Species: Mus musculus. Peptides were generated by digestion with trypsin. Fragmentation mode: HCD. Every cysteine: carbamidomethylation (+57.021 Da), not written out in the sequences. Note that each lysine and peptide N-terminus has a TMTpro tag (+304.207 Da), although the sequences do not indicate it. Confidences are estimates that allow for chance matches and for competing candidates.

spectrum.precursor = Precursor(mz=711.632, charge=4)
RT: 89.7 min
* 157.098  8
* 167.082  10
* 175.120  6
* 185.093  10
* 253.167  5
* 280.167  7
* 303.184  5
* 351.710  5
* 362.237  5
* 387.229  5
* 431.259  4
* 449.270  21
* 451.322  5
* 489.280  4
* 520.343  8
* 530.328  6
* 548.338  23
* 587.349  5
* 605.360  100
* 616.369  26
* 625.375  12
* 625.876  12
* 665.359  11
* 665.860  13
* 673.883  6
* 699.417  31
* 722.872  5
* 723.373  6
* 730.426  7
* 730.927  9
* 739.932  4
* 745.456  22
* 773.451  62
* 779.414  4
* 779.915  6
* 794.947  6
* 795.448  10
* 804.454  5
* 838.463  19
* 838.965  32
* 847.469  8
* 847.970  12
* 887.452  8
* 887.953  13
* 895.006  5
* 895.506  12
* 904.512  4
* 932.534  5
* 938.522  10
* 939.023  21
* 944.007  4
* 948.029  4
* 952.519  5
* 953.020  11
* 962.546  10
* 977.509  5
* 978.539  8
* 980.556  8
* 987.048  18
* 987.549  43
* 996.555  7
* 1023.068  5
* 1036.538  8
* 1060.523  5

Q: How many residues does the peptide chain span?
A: 24 amino acid residues.

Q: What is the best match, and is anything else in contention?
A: GSVGPAPSLSELDLRPPS(ph)PINLSR
Reliability: very strong

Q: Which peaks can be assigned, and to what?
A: 157.098 (int(VG)) | 167.082 (int(PS-H2O)) | 175.120 (y1) | 185.093 (int(PS)) | 362.237 (b1) | 431.259 (b2-H2O) | 449.270 (b2) | 489.280 (y4) | 520.343 (a3) | 530.328 (b3-H2O) | 548.338 (b3) | 587.349 (b4-H2O) | 605.360 (b4) | 616.369 (y11-H3PO4++) | 665.359 (y11++) | 665.860 (y11++ isotope) | 673.883 (y12-H3PO4++) | 699.417 (y6) | 722.872 (y12++) | 723.373 (y12++ isotope) | 730.426 (y13-H3PO4++) | 730.927 (y13-H3PO4++ isotope) | 745.456 (a6) | 773.451 (b6) | 779.414 (y13++) | 779.915 (y13++ isotope) | 794.947 (y14-H3PO4++) | 795.448 (y14-H3PO4++ isotope) | 838.463 (y15-H3PO4++) | 838.965 (y15-H3PO4++ isotope) | 887.452 (y15++) | 887.953 (y15++ isotope) | 895.006 (y16-H3PO4++) | 938.522 (y17-H3PO4++) | 939.023 (y17-H3PO4++ isotope) | 962.546 (y9-H3PO4) | 980.556 (b17-H2O++) | 987.048 (y18-H3PO4++) | 1060.523 (y9)

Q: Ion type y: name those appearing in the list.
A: y1, y4, y6, y9, y11, y12, y13 and y15.

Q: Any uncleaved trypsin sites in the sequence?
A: None.

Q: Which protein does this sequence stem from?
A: Proline-rich transmembrane protein 3 (Prrt3, Q6PE13), residues 782 to 805.